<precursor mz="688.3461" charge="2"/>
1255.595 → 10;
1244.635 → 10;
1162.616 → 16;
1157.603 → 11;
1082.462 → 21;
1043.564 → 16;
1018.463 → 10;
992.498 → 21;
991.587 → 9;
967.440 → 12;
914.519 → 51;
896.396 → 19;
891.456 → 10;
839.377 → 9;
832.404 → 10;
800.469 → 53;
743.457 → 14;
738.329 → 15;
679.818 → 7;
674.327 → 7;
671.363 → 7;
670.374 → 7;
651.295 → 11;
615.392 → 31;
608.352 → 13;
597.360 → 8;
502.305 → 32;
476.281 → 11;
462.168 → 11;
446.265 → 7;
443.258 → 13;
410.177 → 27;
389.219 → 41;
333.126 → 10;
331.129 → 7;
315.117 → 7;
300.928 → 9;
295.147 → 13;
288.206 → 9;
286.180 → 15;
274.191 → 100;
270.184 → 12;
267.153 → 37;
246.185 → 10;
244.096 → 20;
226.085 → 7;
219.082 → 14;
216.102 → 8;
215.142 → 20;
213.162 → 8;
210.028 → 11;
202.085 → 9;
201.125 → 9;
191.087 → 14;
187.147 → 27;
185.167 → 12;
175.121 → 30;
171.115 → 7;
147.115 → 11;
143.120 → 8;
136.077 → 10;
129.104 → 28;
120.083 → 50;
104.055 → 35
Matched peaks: 175.121: y1 +R, 274.191: y2 +V, 389.219: y3 +D, 502.305: y4 +I, 615.392: y5 +I, 743.457: y6 +Q, 800.469: y7 +G, 914.519: y8 +N, 1043.564: y9 +E, 1157.603: y10 +N, 1244.635: y11 +S, 219.082: b2 +MS, 333.126: b3 +N, 462.168: b4 +E, 315.117: b3-H2O, 191.087: a2, 202.085: int. SN, 216.102: int. NE-CO, 226.085: int. NE-H2O, 244.096: int. NE, 331.129: int. SNE, 104.055: imm M
Candidate: MSNENGQIIDVR
How sure: 99%
Mods: none
Calculated monoisotopic mass: 1374.6562 Da
Error: +15.6 ppm
Backbone bonds with an ion: 11 of 11
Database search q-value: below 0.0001
Source protein: Rhodanese-like domain-containing protein (KII88_07230, A0AB35G067)
Location: 45-56
Measured neutral mass: 1374.678 Da

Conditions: Conditions of this sample: material: bacterial cells; medium: meat simulation medium; time: exponential growth phase. Digest: trypsin. Data were collected with HCD fragmentation on Q Exactive HF-X.